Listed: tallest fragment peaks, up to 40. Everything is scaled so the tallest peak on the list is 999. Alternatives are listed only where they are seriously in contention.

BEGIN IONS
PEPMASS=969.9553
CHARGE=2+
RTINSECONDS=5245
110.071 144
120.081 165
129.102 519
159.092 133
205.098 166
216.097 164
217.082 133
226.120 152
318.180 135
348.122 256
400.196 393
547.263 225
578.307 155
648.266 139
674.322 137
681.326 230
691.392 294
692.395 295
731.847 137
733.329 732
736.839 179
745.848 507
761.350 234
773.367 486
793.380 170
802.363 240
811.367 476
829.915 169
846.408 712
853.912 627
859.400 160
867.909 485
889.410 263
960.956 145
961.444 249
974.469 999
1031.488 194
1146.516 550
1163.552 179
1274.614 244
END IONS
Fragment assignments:
| m/z | ion |
|---|---|
| 974.47 | b8+ |
| 733.33 | b6+ |
| 846.41 | b7+ |
| 1146.52 | b10+ |
| 745.85 | b13++ |
| 867.91 | b15++ |
| 811.37 | b14++ |
| 400.20 | b3+ |
| 348.12 | internal SEM |
| 961.44 | prec-NH3++ |
| 1274.61 | b11+ |
| 802.36 | b14-H2O++ |
| 761.35 | y13-H2O++ |
| 681.33 | b12++ |
| 547.26 | b4+ |
| 1031.49 | b9+ |
| 736.84 | b13-H2O++ |
| 205.10 | y1+ |
| 120.08 | immonium F |
| 859.40 | b15-NH3++ |
| 960.96 | prec-H2O++ |
| 318.18 | y2+ |
| 159.09 | immonium W |
| 217.08 | internal SE |
Suggested sequence: RNEFGEIQGDKSEMIW
Conf.: 99%
Formula: C84H127N23O28S
Calculated monoisotopic mass: 1937.8942 Da
Precursor mass error: +1.0 ppm
Share of listed intensity explained: 66%
Taxon: Homo sapiens

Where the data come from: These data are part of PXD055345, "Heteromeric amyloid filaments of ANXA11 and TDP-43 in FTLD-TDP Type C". The sample was taken from Homo sapiens. Sample conditions: material: prefrontal cortex, sarkosyl-insoluble filament extract; clinical group: FTLD-TDP type C; extract: sarkosyl-insoluble, chymotrypsin digest; fraction: 3. Digestion of the proteins employed chymotrypsin. Measured on Q Exactive Plus (HCD).